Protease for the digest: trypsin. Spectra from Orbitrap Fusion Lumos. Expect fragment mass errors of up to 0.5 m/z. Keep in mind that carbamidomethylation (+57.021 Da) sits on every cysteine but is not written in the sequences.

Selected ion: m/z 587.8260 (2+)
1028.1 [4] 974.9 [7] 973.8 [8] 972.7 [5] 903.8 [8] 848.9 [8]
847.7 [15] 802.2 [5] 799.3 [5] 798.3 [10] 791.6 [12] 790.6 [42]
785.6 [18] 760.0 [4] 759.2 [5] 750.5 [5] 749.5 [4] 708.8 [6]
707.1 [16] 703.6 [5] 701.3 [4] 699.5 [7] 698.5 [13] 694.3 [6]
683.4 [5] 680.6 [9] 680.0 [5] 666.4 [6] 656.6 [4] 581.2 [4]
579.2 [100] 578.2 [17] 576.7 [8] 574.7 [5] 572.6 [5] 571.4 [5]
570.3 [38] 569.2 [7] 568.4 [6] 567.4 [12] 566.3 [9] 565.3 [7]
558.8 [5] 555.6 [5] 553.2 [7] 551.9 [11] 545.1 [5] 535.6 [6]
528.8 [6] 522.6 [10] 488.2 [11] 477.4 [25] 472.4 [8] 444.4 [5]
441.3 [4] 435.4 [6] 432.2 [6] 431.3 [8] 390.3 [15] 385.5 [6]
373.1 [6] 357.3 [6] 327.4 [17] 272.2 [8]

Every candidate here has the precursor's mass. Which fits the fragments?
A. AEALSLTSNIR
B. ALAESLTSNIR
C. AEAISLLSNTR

Candidate C, AEAISLLSNTR. Number of matched b and y ions: 9 for A, 5 for B and 13 for C.

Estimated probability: 0.99
Assignments: b(3) = 272.2 | a(4) = 357.3 | y(3) = 390.3 | a(5) = 444.4 | b(5) = 472.4 | y(4) = 477.4 | y(9)^2+ = 488.2 | b(6)-18 = 567.4 | b(6)-18 13C = 568.4 | p-18^2+ = 579.2 | b(7)-18 = 680.6 | b(7) = 698.5 | b(7) 13C = 699.5 | y(6) = 703.6 | b(8) = 785.6 | y(7) = 790.6 | y(7) 13C = 791.6